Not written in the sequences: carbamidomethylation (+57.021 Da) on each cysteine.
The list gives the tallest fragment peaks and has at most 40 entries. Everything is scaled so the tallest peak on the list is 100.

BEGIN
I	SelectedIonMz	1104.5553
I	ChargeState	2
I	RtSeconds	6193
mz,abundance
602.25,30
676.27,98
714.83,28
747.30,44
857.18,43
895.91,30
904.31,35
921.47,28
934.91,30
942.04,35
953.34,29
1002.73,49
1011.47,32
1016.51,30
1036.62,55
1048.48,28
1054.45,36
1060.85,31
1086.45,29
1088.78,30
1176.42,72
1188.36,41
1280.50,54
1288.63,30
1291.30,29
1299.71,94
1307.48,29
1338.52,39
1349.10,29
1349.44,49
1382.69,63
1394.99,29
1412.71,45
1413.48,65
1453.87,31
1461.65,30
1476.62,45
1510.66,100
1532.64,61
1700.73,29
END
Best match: IAVVTTIGAGDSM[Oxidation]TQAPWAFR
Assignment confidence: 0.90
Chemical formula: C98H154N26O30S
Share of listed intensity explained: 28%
Bond coverage: 6 of 20
Protein's organism: Prymnesium parvum
Residues whose order the peaks leave open: A2-I7, G10-Q15, P17-R21
Ion assignments:
- 676.27: y5
- 747.30: y6
- 1048.48: y20++
- 1307.48: y11-H2O
- 1382.69: y12
- 1453.87: y13
- 1461.65: b15
- 1510.66: y14
- 1532.64: b16

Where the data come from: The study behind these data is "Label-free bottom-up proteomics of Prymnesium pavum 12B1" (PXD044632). Taxon: Prymnesium parvum. Conditions of this sample: strain: 12B1; material: lyophilized cell pellet; extract: tryptic peptides (urea/SDS lysate). Digestion: trypsin. How were the spectra acquired? On Orbitrap Fusion, using CID. Fragment masses are of low resolution, good to about 0.5 m/z.